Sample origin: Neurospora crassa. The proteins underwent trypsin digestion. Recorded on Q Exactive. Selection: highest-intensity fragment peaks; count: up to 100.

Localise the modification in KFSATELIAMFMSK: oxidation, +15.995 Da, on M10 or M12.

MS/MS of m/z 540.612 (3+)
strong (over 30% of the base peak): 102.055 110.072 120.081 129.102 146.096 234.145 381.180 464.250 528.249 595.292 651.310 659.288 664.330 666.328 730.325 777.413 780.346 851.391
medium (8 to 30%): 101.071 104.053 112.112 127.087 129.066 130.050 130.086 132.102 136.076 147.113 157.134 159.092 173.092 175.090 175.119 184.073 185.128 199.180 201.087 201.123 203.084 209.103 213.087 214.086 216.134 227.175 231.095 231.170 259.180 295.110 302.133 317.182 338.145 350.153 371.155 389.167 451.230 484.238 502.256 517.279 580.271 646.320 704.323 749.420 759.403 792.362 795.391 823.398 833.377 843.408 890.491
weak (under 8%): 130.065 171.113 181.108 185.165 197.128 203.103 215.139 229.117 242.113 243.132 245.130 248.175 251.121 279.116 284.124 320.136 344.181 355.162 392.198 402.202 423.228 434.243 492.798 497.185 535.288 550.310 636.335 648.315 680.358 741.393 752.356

A fit to y3 at 381.180 and y4 at 528.249 is obtained with M12 and not with M10. The peptide is KFSATELIAMFM(ox)SK; the site is M12.

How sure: 99%
Marked peaks:
E immonium 102.055
M immonium 104.053
F immonium 120.081
y1-H2O 129.102
y1-NH3 130.086
y1 147.113
y2-H2O 216.134
y2 234.145
a2 248.175
internal ATE-H2O 284.124
internal ATE 302.133
y3-CH4SO 317.182
internal TEL 344.181
internal AMF 350.153
y3 381.180
internal SATE 389.167
b4 434.243
y4-CH4SO 464.250
internal AMFM(ox) 497.185
b5-H2O 517.279
y4 528.249
b5 535.288
y5-CH4SO 595.292
a6 636.335
b6-H2O 646.320
y5 659.288
b6 664.330
y6-CH4SO 666.328
y6 730.325
a7 749.420
b7-H2O 759.403
b7 777.413
y7 843.408
b8 890.491